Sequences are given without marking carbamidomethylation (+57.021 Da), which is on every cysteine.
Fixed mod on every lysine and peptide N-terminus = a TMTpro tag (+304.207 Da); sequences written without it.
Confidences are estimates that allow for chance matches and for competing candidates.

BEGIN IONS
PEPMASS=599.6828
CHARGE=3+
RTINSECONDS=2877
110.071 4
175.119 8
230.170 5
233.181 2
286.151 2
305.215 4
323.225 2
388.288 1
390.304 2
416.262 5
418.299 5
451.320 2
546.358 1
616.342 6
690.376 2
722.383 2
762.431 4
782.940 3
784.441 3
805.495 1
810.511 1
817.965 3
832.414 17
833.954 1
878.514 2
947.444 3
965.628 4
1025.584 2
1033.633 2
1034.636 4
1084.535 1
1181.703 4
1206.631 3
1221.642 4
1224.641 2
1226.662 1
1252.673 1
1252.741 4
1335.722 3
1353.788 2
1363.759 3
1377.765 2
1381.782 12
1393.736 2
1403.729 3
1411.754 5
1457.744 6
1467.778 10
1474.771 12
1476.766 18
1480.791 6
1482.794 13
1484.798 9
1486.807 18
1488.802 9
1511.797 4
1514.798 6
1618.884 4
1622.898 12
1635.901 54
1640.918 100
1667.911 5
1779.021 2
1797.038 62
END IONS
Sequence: LKDSEAELQR
Confidence in the match: confident, 99%
Alternative assignments: none in contention
PTMs: only the fixed ones
Molecular formula: C65[13C]14H135N17[15N]4O25
Bond coverage: 7 of 9
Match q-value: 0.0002
Neutral mass: 1796.027 Da
Explained peaks: 175.119 (y1), 286.151 (y2-NH3), 305.215 (whole tag), 390.304 (a1), 416.262 (y3), 418.299 (b1), 616.342 (y5), 690.376 (y9^2), 832.414 (y7), 947.444 (y8), 965.628 (b3), 1181.703 (b5), 1252.741 (b6), 1353.788 (a7), 1381.782 (b7), 1797.038 (parent)

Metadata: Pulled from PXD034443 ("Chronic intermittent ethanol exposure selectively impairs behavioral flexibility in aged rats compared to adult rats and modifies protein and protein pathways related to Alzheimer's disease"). Source species: Rattus norvegicus. Sample details: material: hippocampus; time: young adult (8 weeks old at start); tmt mix: ethanol gavage and water gavage rats; fraction: 3. The peptides result from digestion with trypsin. Measured on Q Exactive HF.